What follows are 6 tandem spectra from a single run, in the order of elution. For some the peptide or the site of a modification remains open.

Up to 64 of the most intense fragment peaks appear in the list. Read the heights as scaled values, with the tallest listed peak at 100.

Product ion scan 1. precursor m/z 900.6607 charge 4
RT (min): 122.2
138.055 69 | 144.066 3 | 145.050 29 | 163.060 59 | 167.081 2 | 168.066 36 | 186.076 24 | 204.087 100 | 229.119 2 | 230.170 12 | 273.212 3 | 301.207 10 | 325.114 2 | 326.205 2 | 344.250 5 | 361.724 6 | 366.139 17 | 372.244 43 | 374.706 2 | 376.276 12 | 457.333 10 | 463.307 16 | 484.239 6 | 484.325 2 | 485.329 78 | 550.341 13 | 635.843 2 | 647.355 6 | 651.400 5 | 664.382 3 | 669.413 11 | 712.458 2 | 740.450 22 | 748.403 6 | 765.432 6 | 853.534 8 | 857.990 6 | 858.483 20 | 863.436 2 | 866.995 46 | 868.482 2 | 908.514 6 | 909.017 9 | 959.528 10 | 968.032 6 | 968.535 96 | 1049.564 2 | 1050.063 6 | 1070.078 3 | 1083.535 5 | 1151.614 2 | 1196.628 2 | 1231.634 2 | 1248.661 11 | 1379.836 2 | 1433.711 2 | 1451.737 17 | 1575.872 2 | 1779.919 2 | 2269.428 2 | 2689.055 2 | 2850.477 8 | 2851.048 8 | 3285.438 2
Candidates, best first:
1. [+229.1629]-AAIPSALDTN[+1864.6342]SSK[+229.1629] at M+2 (0.90)
Peak annotations:
138.055 69 <ox HexNAc fragment> | 144.066 3 <ox HexNAc fragment> | 145.050 29 <?> | 163.060 59 <?> | 167.081 2 <?> | 168.066 36 <ox HexNAc-2H2O> | 186.076 24 <ox HexNAc-H2O> | 204.087 100 <ox HexNAc> | 229.119 2 <internal LD> | 230.170 12 <cleaved tag> | 273.212 3 <a1> | 301.207 10 <b1> | 325.114 2 <?> | 326.205 2 <?> | 344.250 5 <a2> | 361.724 6 <?> | 366.139 17 <ox HexHexNAc> | 372.244 43 <b2> | 374.706 2 <y5-17^2> | 376.276 12 <y1> | 457.333 10 <a3> | 463.307 16 <y2> | 484.239 6 <internal PSALD> | 484.325 2 <?> | 485.329 78 <b3> | 550.341 13 <y3> | 635.843 2 <?> | 647.355 6 <y4-17> | 651.400 5 <b5-18> | 664.382 3 <y4> | 669.413 11 <b5> | 712.458 2 <a6> | 740.450 22 <b6> | 748.403 6 <y5-17> | 765.432 6 <y5> | 853.534 8 <b7> | 857.990 6 <?> | 858.483 20 <?> | 863.436 2 <y6-17> | 866.995 46 <Y0^2> | 868.482 2 <?> | 908.514 6 <?> | 909.017 9 <?> | 959.528 10 <?> | 968.032 6 <?> | 968.535 96 <Y1^2> | 1049.564 2 <?> | 1050.063 6 <?> | 1070.078 3 <Y2^2> | 1083.535 5 <?> | 1151.614 2 <y9> | 1196.628 2 <?> | 1231.634 2 <y10-17> | 1248.661 11 <y10> | 1379.836 2 <?> | 1433.711 2 <?> | 1451.737 17 <?> | 1575.872 2 <?> | 1779.919 2 <?> | 2269.428 2 <?> | 2689.055 2 <?> | 2850.477 8 <?> | 2851.048 8 <?> | 3285.438 2 <?>

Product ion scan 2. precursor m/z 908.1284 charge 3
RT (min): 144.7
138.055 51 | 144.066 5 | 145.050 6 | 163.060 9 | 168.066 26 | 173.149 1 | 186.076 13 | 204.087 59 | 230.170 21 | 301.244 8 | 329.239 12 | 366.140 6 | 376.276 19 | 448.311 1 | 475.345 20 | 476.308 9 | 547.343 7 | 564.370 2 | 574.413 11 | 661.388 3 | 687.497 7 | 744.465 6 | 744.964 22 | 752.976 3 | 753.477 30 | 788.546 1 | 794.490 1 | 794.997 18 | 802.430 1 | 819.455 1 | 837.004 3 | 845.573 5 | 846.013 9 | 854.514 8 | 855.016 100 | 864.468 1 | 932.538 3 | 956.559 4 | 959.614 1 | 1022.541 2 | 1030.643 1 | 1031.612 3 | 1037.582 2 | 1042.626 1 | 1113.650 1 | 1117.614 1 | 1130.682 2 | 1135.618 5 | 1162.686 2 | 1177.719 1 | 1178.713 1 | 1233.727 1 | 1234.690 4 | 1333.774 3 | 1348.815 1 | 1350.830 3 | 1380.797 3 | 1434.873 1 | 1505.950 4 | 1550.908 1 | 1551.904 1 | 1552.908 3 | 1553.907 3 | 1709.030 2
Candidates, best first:
1. [+229.1629]-VFAN[+1216.4229]GTLVVK[+229.1629] (0.90)
Peak annotations:
138.055 51 <ox HexNAc fragment> | 144.066 5 <ox HexNAc fragment> | 145.050 6 <?> | 163.060 9 <?> | 168.066 26 <ox HexNAc-2H2O> | 173.149 1 <?> | 186.076 13 <ox HexNAc-H2O> | 204.087 59 <ox HexNAc> | 230.170 21 <cleaved tag> | 301.244 8 <a1> | 329.239 12 <b1> | 366.140 6 <ox HexHexNAc> | 376.276 19 <y1> | 448.311 1 <a2> | 475.345 20 <y2> | 476.308 9 <b2> | 547.343 7 <b3> | 564.370 2 <?> | 574.413 11 <y3> | 661.388 3 <b4> | 687.497 7 <y4> | 744.465 6 <?> | 744.964 22 <?> | 752.976 3 <?> | 753.477 30 <Y0^2> | 788.546 1 <y5> | 794.490 1 <?> | 794.997 18 <?> | 802.430 1 <b6-17> | 819.455 1 <b6> | 837.004 3 <?> | 845.573 5 <y6> | 846.013 9 <?> | 854.514 8 <?> | 855.016 100 <Y1^2> | 864.468 1 <?> | 932.538 3 <b7> | 956.559 4 <Y2^2> | 959.614 1 <y7> | 1022.541 2 <?> | 1030.643 1 <y8> | 1031.612 3 <b8> | 1037.582 2 <Y3^2> | 1042.626 1 <?> | 1113.650 1 <b9-17> | 1117.614 1 <?> | 1130.682 2 <b9> | 1135.618 5 <?> | 1162.686 2 <?> | 1177.719 1 <y9> | 1178.713 1 <y9 M+1> | 1233.727 1 <?> | 1234.690 4 <?> | 1333.774 3 <?> | 1348.815 1 <?> | 1350.830 3 <?> | 1380.797 3 <?> | 1434.873 1 <?> | 1505.950 4 <Y0> | 1550.908 1 <?> | 1551.904 1 <?> | 1552.908 3 <?> | 1553.907 3 <?> | 1709.030 2 <Y1>

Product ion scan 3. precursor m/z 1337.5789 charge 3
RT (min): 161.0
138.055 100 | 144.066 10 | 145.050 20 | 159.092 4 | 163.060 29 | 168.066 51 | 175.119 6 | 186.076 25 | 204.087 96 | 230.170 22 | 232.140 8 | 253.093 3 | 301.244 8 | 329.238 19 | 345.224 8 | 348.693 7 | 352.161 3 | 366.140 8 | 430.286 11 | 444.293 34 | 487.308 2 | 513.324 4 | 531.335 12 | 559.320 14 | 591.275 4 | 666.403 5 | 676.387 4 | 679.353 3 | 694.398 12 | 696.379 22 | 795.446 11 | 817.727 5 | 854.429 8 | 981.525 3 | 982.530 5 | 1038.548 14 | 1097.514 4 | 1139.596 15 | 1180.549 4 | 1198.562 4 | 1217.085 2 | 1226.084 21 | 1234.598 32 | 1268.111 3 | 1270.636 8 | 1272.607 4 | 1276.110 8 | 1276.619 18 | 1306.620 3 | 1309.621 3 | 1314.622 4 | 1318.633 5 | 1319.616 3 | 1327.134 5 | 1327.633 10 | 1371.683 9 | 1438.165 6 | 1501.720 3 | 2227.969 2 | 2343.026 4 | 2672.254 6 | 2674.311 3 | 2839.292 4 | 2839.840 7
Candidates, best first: unassigned

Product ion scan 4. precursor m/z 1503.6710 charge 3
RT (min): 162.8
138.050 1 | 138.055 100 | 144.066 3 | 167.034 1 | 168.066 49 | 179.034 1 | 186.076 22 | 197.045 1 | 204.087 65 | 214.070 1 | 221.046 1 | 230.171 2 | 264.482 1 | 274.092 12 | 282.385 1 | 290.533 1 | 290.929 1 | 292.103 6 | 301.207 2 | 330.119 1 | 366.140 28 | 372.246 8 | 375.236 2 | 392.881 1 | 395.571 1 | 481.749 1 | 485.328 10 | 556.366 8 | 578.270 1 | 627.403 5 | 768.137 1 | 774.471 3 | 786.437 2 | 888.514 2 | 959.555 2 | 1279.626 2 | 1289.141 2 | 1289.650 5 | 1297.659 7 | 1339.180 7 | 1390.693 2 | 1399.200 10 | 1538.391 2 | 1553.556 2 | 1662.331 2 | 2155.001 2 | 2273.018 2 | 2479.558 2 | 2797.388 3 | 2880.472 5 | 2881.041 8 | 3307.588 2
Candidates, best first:
1. [+229.1629]-AALAAFNAQNN[+1913.6770]GSNFQLEEISR at M+1 (0.90)
Peak annotations:
138.050 1 <?> | 138.055 100 <ox HexNAc fragment> | 144.066 3 <ox HexNAc fragment> | 167.034 1 <?> | 168.066 49 <ox HexNAc-2H2O> | 179.034 1 <?> | 186.076 22 <ox HexNAc-H2O> | 197.045 1 <?> | 204.087 65 <ox HexNAc> | 214.070 1 <?> | 221.046 1 <?> | 230.171 2 <cleaved tag> | 264.482 1 <?> | 274.092 12 <ox NeuAc-H2O> | 282.385 1 <?> | 290.533 1 <?> | 290.929 1 <?> | 292.103 6 <ox NeuAc> | 301.207 2 <b1> | 330.119 1 <?> | 366.140 28 <ox HexHexNAc> | 372.246 8 <b2> | 375.236 2 <y3> | 392.881 1 <?> | 395.571 1 <?> | 481.749 1 <?> | 485.328 10 <b3> | 556.366 8 <b4> | 578.270 1 <?> | 627.403 5 <b5> | 768.137 1 <?> | 774.471 3 <b6> | 786.437 2 <?> | 888.514 2 <b7> | 959.555 2 <b8> | 1279.626 2 <y11> | 1289.141 2 <?> | 1289.650 5 <?> | 1297.659 7 <Y0^2> | 1339.180 7 <?> | 1390.693 2 <?> | 1399.200 10 <Y1^2> | 1538.391 2 <?> | 1553.556 2 <?> | 1662.331 2 <?> | 2155.001 2 <?> | 2273.018 2 <?> | 2479.558 2 <?> | 2797.388 3 <Y1> | 2880.472 5 <?> | 2881.041 8 <?> | 3307.588 2 <?>

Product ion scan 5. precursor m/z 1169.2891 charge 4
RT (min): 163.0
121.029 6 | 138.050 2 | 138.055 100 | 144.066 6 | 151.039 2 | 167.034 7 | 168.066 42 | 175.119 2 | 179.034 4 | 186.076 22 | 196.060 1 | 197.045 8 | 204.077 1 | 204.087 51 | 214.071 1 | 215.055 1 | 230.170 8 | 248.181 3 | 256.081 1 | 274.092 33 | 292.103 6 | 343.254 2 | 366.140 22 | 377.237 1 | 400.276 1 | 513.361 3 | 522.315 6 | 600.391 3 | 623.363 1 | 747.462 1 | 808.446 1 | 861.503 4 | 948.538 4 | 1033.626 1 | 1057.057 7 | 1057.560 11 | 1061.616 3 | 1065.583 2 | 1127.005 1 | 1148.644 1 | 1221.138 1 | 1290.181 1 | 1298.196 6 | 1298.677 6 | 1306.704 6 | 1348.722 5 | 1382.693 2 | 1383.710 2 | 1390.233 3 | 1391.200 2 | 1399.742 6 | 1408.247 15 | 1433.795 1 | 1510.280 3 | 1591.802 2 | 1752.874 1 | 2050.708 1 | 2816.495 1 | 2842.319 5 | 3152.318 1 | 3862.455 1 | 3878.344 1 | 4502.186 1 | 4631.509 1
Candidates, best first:
1. [+229.1629]-LGLSFNSISAVDNGSLANTPHLR plus an N-glycan near 2061 Da; its composition is open, taking the precursor as the M+1 isotope peak (0.90)
Peak annotations:
121.029 6 <?> | 138.050 2 <?> | 138.055 100 <ox HexNAc fragment> | 144.066 6 <ox HexNAc fragment> | 151.039 2 <?> | 167.034 7 <?> | 168.066 42 <ox HexNAc-2H2O> | 175.119 2 <y1> | 179.034 4 <?> | 186.076 22 <ox HexNAc-H2O> | 196.060 1 <?> | 197.045 8 <?> | 204.077 1 <?> | 204.087 51 <ox HexNAc> | 214.071 1 <?> | 215.055 1 <?> | 230.170 8 <cleaved tag> | 248.181 3 <?> | 256.081 1 <?> | 274.092 33 <?> | 292.103 6 <?> | 343.254 2 <b1> | 366.140 22 <ox HexHexNAc> | 377.237 1 <?> | 400.276 1 <b2> | 513.361 3 <b3> | 522.315 6 <y4> | 600.391 3 <b4> | 623.363 1 <y5> | 747.462 1 <b5> | 808.446 1 <y7> | 861.503 4 <b6> | 948.538 4 <b7> | 1033.626 1 <a8> | 1057.057 7 <?> | 1057.560 11 <?> | 1061.616 3 <b8> | 1065.583 2 <y10> | 1127.005 1 <?> | 1148.644 1 <b9> | 1221.138 1 <?> | 1290.181 1 <?> | 1298.196 6 <?> | 1298.677 6 <?> | 1306.704 6 <Y0^2> | 1348.722 5 <?> | 1382.693 2 <?> | 1383.710 2 <?> | 1390.233 3 <?> | 1391.200 2 <?> | 1399.742 6 <?> | 1408.247 15 <Y1^2> | 1433.795 1 <b12> | 1510.280 3 <?> | 1591.802 2 <?> | 1752.874 1 <Y5^2> | 2050.708 1 <?> | 2816.495 1 <?> | 2842.319 5 <?> | 3152.318 1 <?> | 3862.455 1 <?> | 3878.344 1 <?> | 4502.186 1 <?> | 4631.509 1 <?>

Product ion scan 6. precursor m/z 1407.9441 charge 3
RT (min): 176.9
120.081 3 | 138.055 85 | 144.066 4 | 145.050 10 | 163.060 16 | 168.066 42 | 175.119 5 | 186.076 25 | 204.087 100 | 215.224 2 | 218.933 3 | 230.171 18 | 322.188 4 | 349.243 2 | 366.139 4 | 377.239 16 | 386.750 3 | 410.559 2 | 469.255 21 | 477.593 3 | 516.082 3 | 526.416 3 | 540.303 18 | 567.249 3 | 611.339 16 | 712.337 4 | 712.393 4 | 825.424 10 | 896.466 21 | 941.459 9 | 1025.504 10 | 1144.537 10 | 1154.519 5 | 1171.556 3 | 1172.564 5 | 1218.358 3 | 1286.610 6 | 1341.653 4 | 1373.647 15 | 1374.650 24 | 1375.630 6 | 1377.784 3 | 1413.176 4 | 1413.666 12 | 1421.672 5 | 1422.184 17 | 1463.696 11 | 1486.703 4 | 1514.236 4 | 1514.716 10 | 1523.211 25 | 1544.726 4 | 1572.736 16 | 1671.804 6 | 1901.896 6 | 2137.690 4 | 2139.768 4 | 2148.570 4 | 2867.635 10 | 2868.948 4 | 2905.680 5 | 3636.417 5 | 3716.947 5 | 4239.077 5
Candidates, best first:
1. [+229.1629]-FYATN[+1378.4757]DTEVAQSNFEALQDFFR at M+1 (0.90)
Peak annotations:
120.081 3 <Imm-F> | 138.055 85 <ox HexNAc fragment> | 144.066 4 <ox HexNAc fragment> | 145.050 10 <?> | 163.060 16 <?> | 168.066 42 <ox HexNAc-2H2O> | 175.119 5 <y1> | 186.076 25 <ox HexNAc-H2O> | 204.087 100 <ox HexNAc> | 215.224 2 <?> | 218.933 3 <?> | 230.171 18 <cleaved tag> | 322.188 4 <y2> | 349.243 2 <a1> | 366.139 4 <ox HexHexNAc> | 377.239 16 <b1> | 386.750 3 <?> | 410.559 2 <?> | 469.255 21 <y3> | 477.593 3 <?> | 516.082 3 <?> | 526.416 3 <?> | 540.303 18 <b2> | 567.249 3 <y4-17> | 611.339 16 <b3> | 712.337 4 <y5> | 712.393 4 <b4> | 825.424 10 <y6> | 896.466 21 <y7> | 941.459 9 <b6> | 1025.504 10 <y8> | 1144.537 10 <?> | 1154.519 5 <b8-17> | 1171.556 3 <b8> | 1172.564 5 <y9> | 1218.358 3 <?> | 1286.610 6 <y10> | 1341.653 4 <b10> | 1373.647 15 <y11> | 1374.650 24 <y11 M+1> | 1375.630 6 <?> | 1377.784 3 <?> | 1413.176 4 <?> | 1413.666 12 <?> | 1421.672 5 <Y0^2> | 1422.184 17 <Y0^2 M+1> | 1463.696 11 <?> | 1486.703 4 <?> | 1514.236 4 <?> | 1514.716 10 <?> | 1523.211 25 <Y1^2> | 1544.726 4 <?> | 1572.736 16 <y13> | 1671.804 6 <y14> | 1901.896 6 <y16> | 2137.690 4 <?> | 2139.768 4 <?> | 2148.570 4 <?> | 2867.635 10 <?> | 2868.948 4 <?> | 2905.680 5 <?> | 3636.417 5 <?> | 3716.947 5 <?> | 4239.077 5 <?>

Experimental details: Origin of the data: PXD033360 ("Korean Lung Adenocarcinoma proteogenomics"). Organism(s): Homo sapiens. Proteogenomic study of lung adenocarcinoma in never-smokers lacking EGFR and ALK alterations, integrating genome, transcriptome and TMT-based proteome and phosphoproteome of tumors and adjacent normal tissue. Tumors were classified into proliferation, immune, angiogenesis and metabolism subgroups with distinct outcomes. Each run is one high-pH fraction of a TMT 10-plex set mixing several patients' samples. Protein cleavage by trypsin. Which instrument and fragmentation? Q Exactive and HCD.